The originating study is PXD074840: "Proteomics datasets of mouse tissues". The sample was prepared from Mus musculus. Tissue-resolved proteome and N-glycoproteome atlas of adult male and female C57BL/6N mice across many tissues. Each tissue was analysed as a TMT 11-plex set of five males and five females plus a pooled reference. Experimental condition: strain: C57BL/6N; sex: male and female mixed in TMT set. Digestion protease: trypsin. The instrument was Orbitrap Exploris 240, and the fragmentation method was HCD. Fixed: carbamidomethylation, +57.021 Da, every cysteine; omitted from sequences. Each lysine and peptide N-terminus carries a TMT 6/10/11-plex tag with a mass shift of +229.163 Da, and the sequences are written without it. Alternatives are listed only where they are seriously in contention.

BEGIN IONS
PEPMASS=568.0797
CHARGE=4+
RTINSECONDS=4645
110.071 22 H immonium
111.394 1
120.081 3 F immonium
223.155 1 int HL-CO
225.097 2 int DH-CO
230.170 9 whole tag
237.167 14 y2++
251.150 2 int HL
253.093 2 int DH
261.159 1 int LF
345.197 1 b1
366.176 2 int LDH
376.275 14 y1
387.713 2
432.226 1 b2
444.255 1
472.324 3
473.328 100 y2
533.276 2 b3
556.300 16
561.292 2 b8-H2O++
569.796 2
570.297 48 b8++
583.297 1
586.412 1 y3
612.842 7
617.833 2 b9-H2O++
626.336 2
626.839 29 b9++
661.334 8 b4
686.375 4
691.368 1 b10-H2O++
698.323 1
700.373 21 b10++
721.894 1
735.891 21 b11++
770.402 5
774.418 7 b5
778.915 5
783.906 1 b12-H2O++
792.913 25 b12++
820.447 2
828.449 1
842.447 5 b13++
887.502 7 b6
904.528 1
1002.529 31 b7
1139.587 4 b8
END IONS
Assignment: DSTQLLDHLFANVIPK
Confidence: confident, 99%
Elemental formula: C98[13C]8H171N23[15N]2O29 | Error: +0.6 ppm | Matched intensity: 87% | Bond coverage: 15 of 15 | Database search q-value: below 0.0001 | Order not fixed by the main ion series: none